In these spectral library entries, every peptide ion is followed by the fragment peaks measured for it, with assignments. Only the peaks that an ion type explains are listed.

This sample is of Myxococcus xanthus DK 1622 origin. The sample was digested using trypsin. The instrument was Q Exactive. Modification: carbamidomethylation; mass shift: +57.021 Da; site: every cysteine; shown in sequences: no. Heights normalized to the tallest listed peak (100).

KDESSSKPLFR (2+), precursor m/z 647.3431
[101.108, 28] a1
[102.055, 53] immonium E
[175.119, 49] y1
[189.087, 10] internal ES-CO
[199.072, 18] internal ES-H2O
[216.134, 9] a2
[217.081, 30] internal ES
[226.119, 30] b2-H2O
[227.103, 14] b2-NH3
[244.129, 34] b2
[245.077, 10] internal DE
[355.162, 12] b3-H2O
[373.171, 22] b3
[442.195, 9] b4-H2O
[461.261, 9] y8++
[516.775, 19] y9-H2O++
[525.784, 38] y9++
[532.324, 100] y4
[583.297, 54] y10++
[634.267, 9] b6
[638.340, 46] parent-H2O++
[638.833, 81] parent-NH3++
[660.421, 22] y5
[747.451, 43] y6
[762.365, 30] b7
[834.482, 45] y7
[921.515, 70] y8
[1050.555, 55] y9
[1165.583, 80] y10
Match probability: 99%